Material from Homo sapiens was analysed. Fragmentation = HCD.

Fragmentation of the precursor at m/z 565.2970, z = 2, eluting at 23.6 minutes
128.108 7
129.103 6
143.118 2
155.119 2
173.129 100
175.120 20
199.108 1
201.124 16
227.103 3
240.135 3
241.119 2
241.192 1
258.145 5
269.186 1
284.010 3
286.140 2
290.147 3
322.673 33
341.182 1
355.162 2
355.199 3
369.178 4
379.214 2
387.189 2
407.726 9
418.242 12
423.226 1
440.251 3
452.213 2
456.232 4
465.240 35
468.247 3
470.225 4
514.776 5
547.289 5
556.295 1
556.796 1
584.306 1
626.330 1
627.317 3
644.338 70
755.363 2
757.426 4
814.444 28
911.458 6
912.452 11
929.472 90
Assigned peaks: 173.129 a2; 175.120 y1; 199.108 int. PE-CO; 201.124 b2; 227.103 int. PE; 240.135 int. EK-H2O; 258.145 int. EK; 286.140 int. N[Deamidated]GL; 290.147 y2; 322.673 y5²⁺; 355.162 b4-H2O; 355.199 int. PEK; 379.214 y6²⁺; 407.726 y7²⁺; 418.242 y3; 456.232 y8-H2O²⁺; 465.240 y8²⁺; 468.247 b5-H2O; 470.225 int. PEKD; 514.776 y9²⁺; 547.289 y4; 556.295 p-H2O²⁺; 556.796 p-H2O²⁺ 13C; 626.330 y5-H2O; 627.317 y5-NH3; 644.338 y5; 757.426 y6; 814.444 y7; 911.458 y8-H2O; 912.452 y8-NH3; 929.472 y8
Proposed sequence: TVN[Deamidated]GLPEKDR - secure, 99%
Elemental formula: C47H80N14O18
Monoisotopic mass: 1128.5775 Da
Matched intensity: 92%
Cleavages seen: 9 of 9
Source protein: Leukocyte-associated immunoglobulin-like receptor 1 (LAIR1, Q6GTX8)
Position in protein: 225-234
Neutral mass: 1128.579 Da
Stretches of unproven order: none